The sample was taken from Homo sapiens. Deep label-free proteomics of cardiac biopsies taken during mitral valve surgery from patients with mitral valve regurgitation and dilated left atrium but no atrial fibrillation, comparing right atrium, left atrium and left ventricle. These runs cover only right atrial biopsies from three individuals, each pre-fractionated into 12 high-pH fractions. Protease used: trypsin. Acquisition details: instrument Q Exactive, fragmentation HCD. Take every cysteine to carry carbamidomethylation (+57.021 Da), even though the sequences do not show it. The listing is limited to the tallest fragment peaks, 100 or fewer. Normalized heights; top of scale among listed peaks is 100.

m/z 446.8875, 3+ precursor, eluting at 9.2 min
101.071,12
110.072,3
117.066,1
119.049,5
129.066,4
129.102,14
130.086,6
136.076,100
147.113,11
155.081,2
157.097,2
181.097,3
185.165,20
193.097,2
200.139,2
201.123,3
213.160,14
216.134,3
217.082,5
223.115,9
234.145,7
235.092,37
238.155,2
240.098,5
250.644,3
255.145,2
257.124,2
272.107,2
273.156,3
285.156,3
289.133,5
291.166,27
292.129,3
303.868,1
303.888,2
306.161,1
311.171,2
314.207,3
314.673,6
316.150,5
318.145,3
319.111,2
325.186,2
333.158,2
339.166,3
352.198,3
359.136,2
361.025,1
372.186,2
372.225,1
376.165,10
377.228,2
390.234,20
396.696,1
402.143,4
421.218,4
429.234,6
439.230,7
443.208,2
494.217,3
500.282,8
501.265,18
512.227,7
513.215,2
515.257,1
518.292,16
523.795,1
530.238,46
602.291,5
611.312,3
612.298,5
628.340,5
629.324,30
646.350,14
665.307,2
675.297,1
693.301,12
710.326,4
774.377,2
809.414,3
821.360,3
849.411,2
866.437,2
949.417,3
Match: KCSPGYQQVGSK (near certain, 99%)
Formula: C56H91N17O19S | Theoretical neutral mass: 1337.6398 Da | Error: +0.7 ppm | Protein match: Protein disulfide isomerase CRELD1 (CRELD1, Q96HD1) | Protein positions: 291-302 | Observed mass: 1337.641 Da
Identified fragments: 136.076 (imm(Y)), 530.238 (b5), 629.324 (y6-NH3), 291.166 (y3), 390.234 (y4), 501.265 (y5-NH3), 518.292 (y5), 646.350 (y6), 129.102 (y1-H2O), 693.301 (b6), 101.071 (imm(Q)), 147.113 (y1), 376.165 (b3), 500.282 (y5-H2O), 512.227 (b5-H2O), 234.145 (y2), 130.086 (y1-NH3), 314.673 (y6-H2O 2+), 628.340 (y6-H2O), 289.133 (b2), 402.143 (int. CSPG), 216.134 (y2-H2O), 250.644 (y5-H2O 2+), 273.156 (y3-H2O), 949.417 (b8), 285.156 (int. QVG), 292.129 (int. YQ), 809.414 (y7), 318.145 (int. PGY), 821.360 (b7), 513.215 (b5-NH3), 665.307 (a6), 866.437 (y8), 849.411 (y8-NH3), 257.124 (int. QQ), 157.097 (int. VG), 372.186 (int. QVGS), 272.107 (b2-NH3), 155.081 (int. PG), 359.136 (b3-NH3), 675.297 (b6-H2O), 372.225 (y4-H2O), 396.696 (y7-NH3 2+)